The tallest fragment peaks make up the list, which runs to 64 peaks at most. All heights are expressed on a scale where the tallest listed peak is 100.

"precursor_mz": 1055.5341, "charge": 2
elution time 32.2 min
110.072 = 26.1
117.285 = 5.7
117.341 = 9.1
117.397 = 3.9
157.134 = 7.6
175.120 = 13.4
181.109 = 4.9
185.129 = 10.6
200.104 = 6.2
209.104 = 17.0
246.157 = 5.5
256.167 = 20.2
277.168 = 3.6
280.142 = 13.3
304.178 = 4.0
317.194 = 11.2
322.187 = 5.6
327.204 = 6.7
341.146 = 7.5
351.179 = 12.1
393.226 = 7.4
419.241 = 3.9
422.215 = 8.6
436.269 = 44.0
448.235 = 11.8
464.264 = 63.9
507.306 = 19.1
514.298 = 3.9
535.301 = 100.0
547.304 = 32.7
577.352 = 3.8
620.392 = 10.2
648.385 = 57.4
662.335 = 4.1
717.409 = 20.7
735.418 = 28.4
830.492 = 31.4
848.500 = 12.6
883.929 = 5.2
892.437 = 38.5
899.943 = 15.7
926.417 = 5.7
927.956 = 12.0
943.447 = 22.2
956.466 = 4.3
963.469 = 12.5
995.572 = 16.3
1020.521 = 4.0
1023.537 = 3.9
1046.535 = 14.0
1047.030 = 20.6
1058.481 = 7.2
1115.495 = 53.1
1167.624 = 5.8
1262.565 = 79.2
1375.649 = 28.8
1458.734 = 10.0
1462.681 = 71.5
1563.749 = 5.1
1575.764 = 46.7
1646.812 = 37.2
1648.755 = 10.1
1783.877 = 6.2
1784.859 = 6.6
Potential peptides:
1) AIAAHALSIFGDH[+15.9949]QDVMAAR (high)
Molecular formula: C91H144N28O28S
Monoisotopic mass: 2109.0426 Da
Mass error: +5.3 ppm
Neutral mass: 2109.054 Da
Order not shown by the fragments: A1-I2, H13-Q14
Fragment assignments:
- 535.301: b6
- 1262.565: y11
- 1462.681: y13
- 464.264: b5
- 648.385: b7
- 1115.495: y10
- 1575.764: y14
- 436.269: a5
- 892.437: y16++
- 1646.812: y15
- 547.304: y5
- 830.492: b9-H2O
- 1375.649: y12
- 735.418: b8
- 110.072: immonium H
- 943.447: y8
- 717.409: b8-H2O
- 1047.030: precursor-H2O++ 13C
- 256.167: b3
- 507.306: a6
- 209.104: internal AH
- 995.572: b10
- 1046.535: precursor-H2O++
- 175.120: y1
- 280.142: internal AAH
- 848.500: b9
- 963.469: y18++
- 351.179: internal AAHA
- 927.956: y17++
- 448.235: y4
- 317.194: y3
- 185.129: b2
- 620.392: a7
- 157.134: a2
- 393.226: internal IAAH
- 1058.481: y9
- 327.204: b4
- 1783.877: y16
- 1167.624: b12
- 926.417: y8-NH3
- 322.187: internal HAL
- 246.157: y2
- 883.929: y16-NH3++
- 1563.749: b15
- 181.109: internal AH-CO
- 662.335: y6

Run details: Species listed for the study: Nitratidesulfovibrio vulgaris str. Hildenborough and Methanococcus maripaludis S2. Experimental condition: material: whole cells; medium: CCMA medium, anaerobic, 37 °C; time: stationary phase. Digestion protease: trypsin. Measured on Orbitrap Exploris 480 (HCD).